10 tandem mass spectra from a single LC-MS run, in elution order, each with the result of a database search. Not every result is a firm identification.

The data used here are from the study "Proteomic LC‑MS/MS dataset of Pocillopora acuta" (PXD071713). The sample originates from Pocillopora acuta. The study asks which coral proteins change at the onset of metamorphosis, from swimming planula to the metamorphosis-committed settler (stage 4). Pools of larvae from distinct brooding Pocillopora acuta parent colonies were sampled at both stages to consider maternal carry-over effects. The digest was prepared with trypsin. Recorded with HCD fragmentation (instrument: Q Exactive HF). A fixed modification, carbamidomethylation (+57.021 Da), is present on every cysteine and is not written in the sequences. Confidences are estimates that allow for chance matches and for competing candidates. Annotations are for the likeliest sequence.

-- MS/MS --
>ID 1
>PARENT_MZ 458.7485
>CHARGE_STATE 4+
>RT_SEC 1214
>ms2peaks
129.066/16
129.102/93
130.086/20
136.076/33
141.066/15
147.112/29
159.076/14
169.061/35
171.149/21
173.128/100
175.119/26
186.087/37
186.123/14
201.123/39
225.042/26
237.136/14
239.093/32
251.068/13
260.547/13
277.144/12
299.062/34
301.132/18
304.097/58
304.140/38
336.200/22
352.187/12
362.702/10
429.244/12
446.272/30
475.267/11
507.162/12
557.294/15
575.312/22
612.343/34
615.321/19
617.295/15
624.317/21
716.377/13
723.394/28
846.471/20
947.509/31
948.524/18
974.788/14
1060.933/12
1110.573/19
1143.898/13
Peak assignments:
mz,ion
147.112,y1 +K
446.272,y4 +NGK
575.312,y5 +E
846.471,y8 +GTL
947.509,y9 +T
1110.573,y10 +Y
624.317,y11(2+) +H
723.394,y13(2+) +VV
186.087,b2 +GQ
129.102,y1-H2O
130.086,y1-NH3
429.244,y4-NH3
557.294,y5-H2O
615.321,y11-H2O(2+)
169.061,b2-NH3
336.200,int(VVH)
136.076,imm(Y)
First choice: GQTVVVHYTGTLENGKK picked at isotope +1
Posterior probability: 99%
Monoisotopic mass: 1829.9636 Da
Bond coverage: 9 of 16
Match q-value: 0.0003
Neutral mass: 1830.965 Da (M+1 peak)
Stretches of unproven order: G1-Q2, T3-V4, G10-L12, N14-K16

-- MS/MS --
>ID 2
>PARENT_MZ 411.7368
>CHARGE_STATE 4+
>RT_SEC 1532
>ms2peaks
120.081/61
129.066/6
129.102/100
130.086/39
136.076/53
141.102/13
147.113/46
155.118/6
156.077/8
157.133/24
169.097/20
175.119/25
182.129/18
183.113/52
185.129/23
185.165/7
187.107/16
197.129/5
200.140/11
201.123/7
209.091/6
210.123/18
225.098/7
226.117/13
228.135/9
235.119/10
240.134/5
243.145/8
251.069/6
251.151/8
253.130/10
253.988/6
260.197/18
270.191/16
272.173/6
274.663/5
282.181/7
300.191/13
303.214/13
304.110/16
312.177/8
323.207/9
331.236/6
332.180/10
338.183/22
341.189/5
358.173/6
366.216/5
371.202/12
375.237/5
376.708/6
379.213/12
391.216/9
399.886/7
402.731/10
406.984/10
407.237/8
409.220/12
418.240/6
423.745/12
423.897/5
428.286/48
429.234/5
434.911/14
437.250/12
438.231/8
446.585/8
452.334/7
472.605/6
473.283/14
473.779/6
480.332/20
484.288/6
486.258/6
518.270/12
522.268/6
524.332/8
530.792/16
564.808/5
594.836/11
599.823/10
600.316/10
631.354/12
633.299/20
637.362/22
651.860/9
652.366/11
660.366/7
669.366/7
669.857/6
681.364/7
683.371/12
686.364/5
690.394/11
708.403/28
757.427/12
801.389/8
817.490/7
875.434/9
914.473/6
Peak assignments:
mz,ion
147.113,y1 +K
260.197,y2 +L
331.236,y3 +A
428.286,y4 +P
423.745,y7(2+) +FRD
473.283,y8(2+) +V
530.792,y9(2+) +D
594.836,y10(2+) +K
651.860,y11(2+) +N
434.911,y11(3+)
708.403,y12(2+) +I
472.605,y12(3+)
228.135,b2 +QV
129.102,y1-H2O
130.086,y1-NH3
210.123,b2-H2O
323.207,b3-H2O
437.250,b4-H2O
683.371,b12-H2O(2+)
200.140,a2
406.984,parent-H2O(4+)
282.181,int(PAL)
358.173,int(NKD)
518.270,int(DVFR)
120.081,imm(F)
407.237,parent-H2O(4+) isotope
652.366,y11(2+) isotope
First choice: QVINKDVFRDPALK picked at isotope +1
Posterior probability: 99%
Monoisotopic mass: 1641.9202 Da
Bond coverage: 10 of 13
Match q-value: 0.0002
Neutral mass: 1642.918 Da (M+1 peak)
Stretches of unproven order: Q1-V2, F8-D10

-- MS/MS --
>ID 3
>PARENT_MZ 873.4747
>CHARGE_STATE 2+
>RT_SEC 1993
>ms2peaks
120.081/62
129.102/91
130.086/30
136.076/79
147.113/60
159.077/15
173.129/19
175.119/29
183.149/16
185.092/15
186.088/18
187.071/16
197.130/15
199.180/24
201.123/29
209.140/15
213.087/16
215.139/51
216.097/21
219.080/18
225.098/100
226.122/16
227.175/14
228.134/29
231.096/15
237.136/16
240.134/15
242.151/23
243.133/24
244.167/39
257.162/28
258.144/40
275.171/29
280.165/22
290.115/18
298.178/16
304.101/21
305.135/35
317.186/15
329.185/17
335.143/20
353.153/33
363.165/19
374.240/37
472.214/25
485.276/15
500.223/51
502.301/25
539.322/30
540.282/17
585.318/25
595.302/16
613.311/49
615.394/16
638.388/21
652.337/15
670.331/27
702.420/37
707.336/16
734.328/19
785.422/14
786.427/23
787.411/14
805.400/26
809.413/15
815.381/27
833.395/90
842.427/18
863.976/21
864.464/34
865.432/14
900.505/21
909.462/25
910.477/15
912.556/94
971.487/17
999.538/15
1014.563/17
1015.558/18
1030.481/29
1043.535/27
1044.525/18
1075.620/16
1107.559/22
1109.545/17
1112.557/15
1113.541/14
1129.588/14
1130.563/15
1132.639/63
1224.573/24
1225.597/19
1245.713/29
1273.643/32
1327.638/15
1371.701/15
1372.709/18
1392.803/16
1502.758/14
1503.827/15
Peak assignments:
mz,ion
147.113,y1 +K
275.171,y2 +Q
374.240,y3 +V
502.301,y4 +Q
615.394,y5 +L
702.420,y6 +S
912.556,y8 +PI
1075.620,y9 +Y
1132.639,y10 +G
1245.713,y11 +I
1392.803,y12 +F
225.098,b2 +HS
353.153,b3 +Q
500.223,b4 +F
613.311,b5 +I
670.331,b6 +G
833.395,b7 +Y
1043.535,b9 +PI
1130.563,b10 +S
1371.701,b12 +LQ
129.102,y1-H2O
130.086,y1-NH3
257.162,y2-H2O
258.144,y2-NH3
485.276,y4-NH3
1503.827,y13-NH3
335.143,b3-H2O
595.302,b5-H2O
815.381,b7-H2O
1112.557,b10-H2O
1113.541,b10-NH3
585.318,a5
805.400,a7
863.976,parent-H2O(2+)
864.464,parent-NH3(2+)
173.129,int(IS-CO)
201.123,int(IS)
216.097,int(SQ)
228.134,int(QV)
242.151,int(LQ)
280.165,int(PIS-H2O)
298.178,int(PIS)
329.185,int(SLQ)
363.165,int(SQF)
539.322,int(PISLQ)
638.388,int(PISLQV)
120.081,imm(F)
136.076,imm(Y)
1372.709,b12 isotope
First choice: HSQFIGYPISLQVQK picked at isotope +1
Posterior probability: 99%
Monoisotopic mass: 1743.9308 Da
Bond coverage: 12 of 14
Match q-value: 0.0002
Neutral mass: 1744.935 Da (M+1 peak)
Stretches of unproven order: H1-S2, P8-I9

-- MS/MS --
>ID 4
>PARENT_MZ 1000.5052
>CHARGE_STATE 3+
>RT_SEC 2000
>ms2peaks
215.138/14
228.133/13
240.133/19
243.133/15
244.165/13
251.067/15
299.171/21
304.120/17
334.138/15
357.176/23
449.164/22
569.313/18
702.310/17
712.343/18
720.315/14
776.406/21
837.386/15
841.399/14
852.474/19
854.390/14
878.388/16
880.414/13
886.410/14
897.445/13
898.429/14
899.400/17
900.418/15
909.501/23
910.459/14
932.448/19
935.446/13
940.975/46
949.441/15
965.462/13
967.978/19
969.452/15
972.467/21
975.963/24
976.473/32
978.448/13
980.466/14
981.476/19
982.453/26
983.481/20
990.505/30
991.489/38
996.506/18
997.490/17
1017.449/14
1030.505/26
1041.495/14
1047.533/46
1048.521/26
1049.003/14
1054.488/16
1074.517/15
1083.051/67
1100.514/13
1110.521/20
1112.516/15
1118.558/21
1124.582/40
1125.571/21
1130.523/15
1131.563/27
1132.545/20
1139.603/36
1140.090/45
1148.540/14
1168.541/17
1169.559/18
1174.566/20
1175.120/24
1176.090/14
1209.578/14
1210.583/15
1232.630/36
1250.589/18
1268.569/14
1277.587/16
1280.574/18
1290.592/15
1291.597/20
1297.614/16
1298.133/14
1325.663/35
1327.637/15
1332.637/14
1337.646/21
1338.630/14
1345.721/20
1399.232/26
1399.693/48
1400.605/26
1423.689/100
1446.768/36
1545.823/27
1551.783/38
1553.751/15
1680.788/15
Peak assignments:
mz,ion
569.313,y5
852.474,y8 +PSV
909.501,y9 +G
996.506,y10 +S
1124.582,y11 +Q
1423.689,y14 +PSD
712.343,y14(2+)
1551.783,y15 +K
776.406,y15(2+)
897.445,y17(2+) +IE
940.975,y18(2+) +S
990.505,y19(2+) +V
1047.533,y20(2+) +N
1083.051,y21(2+) +A
1139.603,y22(2+) +L
1175.120,y23(2+) +A
1232.630,y24(2+) +D
1325.663,y26(2+) +GE
720.315,b7
932.448,y18-NH3(2+)
1074.517,y21-NH3(2+)
702.310,b7-H2O
1100.514,b11-NH3
299.171,int(LAN)
334.138,int(FGE)
449.164,int(FGED)
First choice: SIFGEDALANVSIEKPSDQSGPSVTGHVR picked at isotope +2
Posterior probability: 99%
Monoisotopic mass: 2996.4839 Da
Bond coverage: 16 of 28
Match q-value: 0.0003
Neutral mass: 2998.494 Da (M+2 peak)
Stretches of unproven order: S1-F3, G4-E5, I13-E14, P16-D18, P22-V24, T25-R29

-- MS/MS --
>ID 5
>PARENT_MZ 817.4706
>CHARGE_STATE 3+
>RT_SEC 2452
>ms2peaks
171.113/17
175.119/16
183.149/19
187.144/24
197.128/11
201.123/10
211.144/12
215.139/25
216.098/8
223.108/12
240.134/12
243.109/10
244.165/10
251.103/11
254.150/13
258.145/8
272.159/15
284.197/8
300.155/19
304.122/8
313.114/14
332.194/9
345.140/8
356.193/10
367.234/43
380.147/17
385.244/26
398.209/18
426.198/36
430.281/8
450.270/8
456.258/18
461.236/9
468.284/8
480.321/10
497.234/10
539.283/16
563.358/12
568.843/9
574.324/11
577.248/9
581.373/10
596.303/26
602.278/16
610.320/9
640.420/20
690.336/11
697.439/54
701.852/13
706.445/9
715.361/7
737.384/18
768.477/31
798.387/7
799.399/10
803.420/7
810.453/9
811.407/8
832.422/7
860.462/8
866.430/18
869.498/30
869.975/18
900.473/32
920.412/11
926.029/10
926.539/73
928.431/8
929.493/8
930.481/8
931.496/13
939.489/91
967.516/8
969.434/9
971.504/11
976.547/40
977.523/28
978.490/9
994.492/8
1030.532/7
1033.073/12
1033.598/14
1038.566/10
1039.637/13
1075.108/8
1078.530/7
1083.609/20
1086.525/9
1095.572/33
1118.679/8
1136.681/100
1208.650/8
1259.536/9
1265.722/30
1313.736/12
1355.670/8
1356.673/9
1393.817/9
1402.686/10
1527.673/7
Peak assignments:
mz,ion
175.119,y1 +R
430.281,y4 +ALA
640.420,y6 +PL
697.439,y7 +G
768.477,y8 +A
926.539,y10 +GT
1039.637,y11 +L
1136.681,y12 +P
568.843,y12(2+)
1265.722,y13 +E
1393.817,y14 +K
926.029,y18(2+)
976.547,y19(2+) +T
1033.073,y20(2+) +I
1083.609,y21(2+) +T
171.113,b2 +LG
284.197,b3 +I
385.244,b4 +T
1313.736,b12
1118.679,y12-H2O
860.462,y17-H2O(2+)
1075.108,y21-NH3(2+)
367.234,b4-H2O
480.321,b5-H2O
581.373,b6-H2O
254.150,int(GIT-H2O)
272.159,int(GIT)
345.140,int(SQE)
468.284,int(KEPL)
First choice: LGITITISQEKEPLGTAGPLALAR picked at isotope +1
Posterior probability: 99%
Monoisotopic mass: 2448.3952 Da
Bond coverage: 15 of 23
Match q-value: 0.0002
Neutral mass: 2449.390 Da (M+1 peak)
Stretches of unproven order: L1-G2, I7-E10, G15-T16, P19-L20, A21-A23

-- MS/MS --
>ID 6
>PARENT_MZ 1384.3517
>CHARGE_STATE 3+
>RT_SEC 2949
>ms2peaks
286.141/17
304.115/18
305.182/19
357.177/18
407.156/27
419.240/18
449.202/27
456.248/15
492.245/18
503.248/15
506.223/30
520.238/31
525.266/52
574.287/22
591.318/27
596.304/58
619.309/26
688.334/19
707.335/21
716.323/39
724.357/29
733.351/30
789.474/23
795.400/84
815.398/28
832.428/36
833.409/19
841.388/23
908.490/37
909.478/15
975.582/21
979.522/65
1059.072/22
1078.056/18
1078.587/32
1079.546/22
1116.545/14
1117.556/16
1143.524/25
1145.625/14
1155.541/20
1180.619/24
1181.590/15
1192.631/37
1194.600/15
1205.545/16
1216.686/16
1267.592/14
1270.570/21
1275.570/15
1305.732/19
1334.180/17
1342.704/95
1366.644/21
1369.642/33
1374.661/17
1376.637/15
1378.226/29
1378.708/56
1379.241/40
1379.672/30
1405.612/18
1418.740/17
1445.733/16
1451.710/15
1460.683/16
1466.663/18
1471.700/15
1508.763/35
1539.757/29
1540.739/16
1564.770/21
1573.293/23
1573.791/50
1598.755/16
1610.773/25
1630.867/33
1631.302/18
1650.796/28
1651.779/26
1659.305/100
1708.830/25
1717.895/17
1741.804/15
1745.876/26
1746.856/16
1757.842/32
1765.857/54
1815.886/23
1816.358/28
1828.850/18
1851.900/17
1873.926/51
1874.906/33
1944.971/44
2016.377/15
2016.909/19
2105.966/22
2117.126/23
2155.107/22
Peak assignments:
mz,ion
305.182,y3 +TGK
525.266,y5 +GY
596.304,y6 +A
724.357,y7 +Q
795.400,y8 +A
908.490,y9 +I
979.522,y10 +A
1078.587,y11 +V
1192.631,y12 +N
1305.732,y13 +L
2117.126,y20
1059.072,y20(2+)
1180.619,y22(2+) +QD
1342.704,y25(2+) +PNI
1378.226,y26(2+) +A
1508.763,y29(2+) +GGF
1573.293,y30(2+) +E
1659.305,y32(2+) +GD
1708.830,y33(2+) +V
1765.857,y34(2+) +N
449.202,b4
520.238,b5 +A
619.309,b6 +V
733.351,b7 +N
832.428,b8 +V
707.335,y7-NH3
1334.180,y25-NH3(2+)
1564.770,y30-NH3(2+)
1650.796,y32-NH3(2+)
716.323,b7-NH3
815.398,b8-NH3
1143.524,b22-NH3(2+)
492.245,a5
591.318,a6
286.141,int(GID)
357.177,int(IQD)
1573.791,y30(2+) isotope
First choice: YGIDAVNVGDEGGFAPNIQDNREGLELLNVAIAQAGYTGK picked at isotope +2
Posterior probability: 95%
Monoisotopic mass: 4148.0451 Da
Bond coverage: 21 of 39
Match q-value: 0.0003
Neutral mass: 4150.033 Da (M+2 peak)
Stretches of unproven order: Y1-D4, G9-D10, G12-F14, P16-I18, Q19-D20, N21-L27, G36-Y37, T38-K40

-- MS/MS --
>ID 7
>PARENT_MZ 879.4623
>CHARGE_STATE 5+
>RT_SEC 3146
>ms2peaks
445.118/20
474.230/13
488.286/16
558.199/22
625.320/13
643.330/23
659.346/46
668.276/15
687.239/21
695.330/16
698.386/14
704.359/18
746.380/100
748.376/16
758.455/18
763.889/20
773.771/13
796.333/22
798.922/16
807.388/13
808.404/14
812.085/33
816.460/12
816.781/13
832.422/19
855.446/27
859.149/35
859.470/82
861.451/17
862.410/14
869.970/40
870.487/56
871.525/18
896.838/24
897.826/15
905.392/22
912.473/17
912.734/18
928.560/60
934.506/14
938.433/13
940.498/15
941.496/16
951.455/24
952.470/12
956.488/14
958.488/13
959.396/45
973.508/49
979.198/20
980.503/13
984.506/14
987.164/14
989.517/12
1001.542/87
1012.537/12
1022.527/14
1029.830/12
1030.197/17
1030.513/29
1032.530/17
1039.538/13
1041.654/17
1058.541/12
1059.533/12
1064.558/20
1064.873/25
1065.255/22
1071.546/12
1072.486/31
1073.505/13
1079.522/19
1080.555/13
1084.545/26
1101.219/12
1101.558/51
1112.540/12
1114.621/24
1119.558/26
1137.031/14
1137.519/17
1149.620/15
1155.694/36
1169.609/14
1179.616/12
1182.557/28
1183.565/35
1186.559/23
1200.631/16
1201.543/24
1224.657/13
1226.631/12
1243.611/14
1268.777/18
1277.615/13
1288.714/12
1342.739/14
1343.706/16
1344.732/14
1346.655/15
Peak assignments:
mz,ion
659.346,y6
746.380,y7 +S
859.470,y8 +L
973.508,y9 +N
1101.558,y10 +Q
1200.631,y11 +V
1179.616,y31(3+)
855.446,b7
1080.555,b9 +PQ
763.889,b13(2+)
869.970,b15(2+) +VI
816.460,b21(3+)
859.149,b22(3+) +Q
1344.732,b23(2+) +I
896.838,b23(3+)
940.498,b24(3+) +M
1064.558,b27(3+) +DQE
956.488,y9-NH3
1084.545,y10-NH3
934.506,b8-H2O
861.451,b15-NH3(2+)
First choice: IRDAYVHPQFIADVIKPLQIEQIMDQEVQNLSGGELQR picked at isotope +2
Posterior probability: 75%
Could also be: IRDAYVHPQFIADVIKPLQ[Deamidated]IEQIMDQEVQNLSGGELQR picked at isotope +1 (prob. 5%)
Deamidation and a 13C precursor both add about 1 Da.
Neutral mass: 4392.275 Da (M+2 peak)

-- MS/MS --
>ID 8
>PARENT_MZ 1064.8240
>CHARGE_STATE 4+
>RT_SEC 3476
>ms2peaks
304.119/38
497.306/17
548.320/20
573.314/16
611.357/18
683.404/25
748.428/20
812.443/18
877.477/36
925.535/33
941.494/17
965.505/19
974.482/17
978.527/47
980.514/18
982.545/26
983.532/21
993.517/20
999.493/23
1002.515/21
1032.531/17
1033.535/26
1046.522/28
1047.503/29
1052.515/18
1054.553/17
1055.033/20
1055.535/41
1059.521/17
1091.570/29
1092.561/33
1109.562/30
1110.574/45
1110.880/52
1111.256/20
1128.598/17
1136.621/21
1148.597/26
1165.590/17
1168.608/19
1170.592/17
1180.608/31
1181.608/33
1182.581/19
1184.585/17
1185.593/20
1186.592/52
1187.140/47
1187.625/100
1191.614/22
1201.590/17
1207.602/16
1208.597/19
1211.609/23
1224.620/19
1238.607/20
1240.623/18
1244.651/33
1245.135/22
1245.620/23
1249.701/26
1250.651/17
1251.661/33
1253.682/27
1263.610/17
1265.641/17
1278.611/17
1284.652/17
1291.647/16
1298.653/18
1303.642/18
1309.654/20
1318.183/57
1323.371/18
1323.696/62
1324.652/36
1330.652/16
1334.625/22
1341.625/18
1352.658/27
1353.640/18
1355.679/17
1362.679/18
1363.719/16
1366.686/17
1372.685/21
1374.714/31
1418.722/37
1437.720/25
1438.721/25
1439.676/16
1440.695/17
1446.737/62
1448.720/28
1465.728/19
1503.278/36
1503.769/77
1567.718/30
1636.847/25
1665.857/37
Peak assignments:
mz,ion
548.320,y4
748.428,y6 +SI
877.477,y7 +E
978.527,y8 +T
1109.562,y9 +M
1238.607,y10 +E
1352.658,y11 +N
1465.728,y12 +I
1187.140,y20(2+)
1244.651,y21(2+) +D
1318.183,y22(2+) +F
1374.714,y23(2+) +I
1446.737,y25(2+) +GS
1503.278,y26(2+) +L
1002.515,y26(3+)
1636.847,y29(2+) +PGI
1091.570,y29(3+)
1110.574,y30(3+) +G
1323.371,y36(3+)
497.306,b5
683.404,b7 +SV
812.443,b8 +E
925.535,b9 +L
982.545,b10 +G
1136.621,b12 +PG
1249.701,b13 +I
1092.561,y9-NH3
1334.625,y11-H2O
1448.720,y12-NH3
1309.654,y22-NH3(2+)
1437.720,y25-H2O(2+)
1323.696,y36(3+) isotope
1503.769,y26(2+) isotope
First choice: TGKPLSVELGPGILGSIFDGIQRPLKDINEMTESIYIPR picked at isotope +2
Posterior probability: 95%
Monoisotopic mass: 4253.2770 Da
Bond coverage: 21 of 38
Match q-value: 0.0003
Neutral mass: 4255.267 Da (M+2 peak)
Stretches of unproven order: T1-K3, P4-L5, S6-V7, P11-G12, G15-S16, G20-D27, S34-I35, Y36-R39

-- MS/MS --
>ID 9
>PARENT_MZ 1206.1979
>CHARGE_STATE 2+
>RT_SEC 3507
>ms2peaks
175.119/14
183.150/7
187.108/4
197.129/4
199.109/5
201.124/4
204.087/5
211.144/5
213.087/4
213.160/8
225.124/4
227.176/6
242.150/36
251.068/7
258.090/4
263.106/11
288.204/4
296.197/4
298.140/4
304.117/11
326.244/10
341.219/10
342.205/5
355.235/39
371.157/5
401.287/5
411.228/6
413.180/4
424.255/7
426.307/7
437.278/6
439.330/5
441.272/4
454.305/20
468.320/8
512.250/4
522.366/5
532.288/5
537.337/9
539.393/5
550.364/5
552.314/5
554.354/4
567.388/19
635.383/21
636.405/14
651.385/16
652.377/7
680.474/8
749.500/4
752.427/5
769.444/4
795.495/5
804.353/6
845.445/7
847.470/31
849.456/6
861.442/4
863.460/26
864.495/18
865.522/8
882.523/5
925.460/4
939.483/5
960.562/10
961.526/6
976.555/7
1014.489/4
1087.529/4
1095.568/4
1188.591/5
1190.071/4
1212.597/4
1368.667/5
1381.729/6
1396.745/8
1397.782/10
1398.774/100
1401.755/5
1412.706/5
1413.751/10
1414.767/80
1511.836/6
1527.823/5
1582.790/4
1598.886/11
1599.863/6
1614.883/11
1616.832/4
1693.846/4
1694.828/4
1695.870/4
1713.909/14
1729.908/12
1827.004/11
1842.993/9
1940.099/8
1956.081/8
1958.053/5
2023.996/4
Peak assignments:
mz,ion
864.495,y15(2+)
213.160,b2 +VL
326.244,b3 +L
439.330,b4 +L
554.354,b5 +D
1398.774,b13
1397.782,y12-NH3
342.205,int(LLD)
441.272,int(RQR)
First choice: VLLLDETIVPASM[Oxidation]AQLRQRLK picked at isotope +1
Posterior probability: 25%
Could also be: LIKSLEAARGNGTSMISLIIPPK picked at isotope +2 (prob. 15%)
More than one sequence is compatible with the scan.
Neutral mass: 2410.381 Da (M+1 peak)

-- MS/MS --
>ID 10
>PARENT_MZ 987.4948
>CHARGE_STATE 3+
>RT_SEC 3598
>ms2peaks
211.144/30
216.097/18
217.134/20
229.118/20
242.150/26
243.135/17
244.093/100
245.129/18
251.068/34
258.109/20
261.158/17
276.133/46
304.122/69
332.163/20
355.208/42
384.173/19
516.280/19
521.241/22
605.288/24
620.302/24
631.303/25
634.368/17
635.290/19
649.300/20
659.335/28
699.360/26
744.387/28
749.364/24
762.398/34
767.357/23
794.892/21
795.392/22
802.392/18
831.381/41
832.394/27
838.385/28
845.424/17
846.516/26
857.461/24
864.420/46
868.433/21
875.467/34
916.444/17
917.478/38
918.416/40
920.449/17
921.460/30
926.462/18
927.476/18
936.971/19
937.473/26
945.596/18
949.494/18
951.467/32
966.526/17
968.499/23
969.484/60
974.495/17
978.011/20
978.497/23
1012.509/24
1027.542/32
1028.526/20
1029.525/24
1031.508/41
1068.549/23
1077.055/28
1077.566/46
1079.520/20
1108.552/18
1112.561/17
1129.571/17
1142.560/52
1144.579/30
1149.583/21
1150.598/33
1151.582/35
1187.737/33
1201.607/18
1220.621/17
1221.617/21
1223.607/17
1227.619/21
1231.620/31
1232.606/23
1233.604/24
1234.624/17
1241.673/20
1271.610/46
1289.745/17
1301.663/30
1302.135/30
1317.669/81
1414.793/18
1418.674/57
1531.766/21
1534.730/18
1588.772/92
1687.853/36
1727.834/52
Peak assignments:
mz,ion
605.288,y6
831.381,y8 +PE
918.416,y9 +S
1031.508,y10 +L
1144.579,y11 +L
244.093,b3 +DGA
1231.620,b11
1727.834,b15
864.420,b15(2+)
749.364,y14-H2O(2+)
968.499,y18-H2O(2+)
1012.509,b18-NH3(2+)
216.097,a3
First choice: DGALPFFEQLLPDFHSLLSPEGSAQDK picked at isotope +2
Posterior probability: 85%
Could also be: DGALPFFEQ[Deamidated]LLPDFHSLLSPEGSAQDK picked at isotope +1 (prob. 5%)
Deamidation and a 13C precursor both add about 1 Da.
Monoisotopic mass: 2957.4447 Da
Bond coverage: 8 of 26
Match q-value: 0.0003
Neutral mass: 2959.463 Da (M+2 peak)
Stretches of unproven order: D1-A3, L4-L11, P12-H15, P20-E21, G22-K27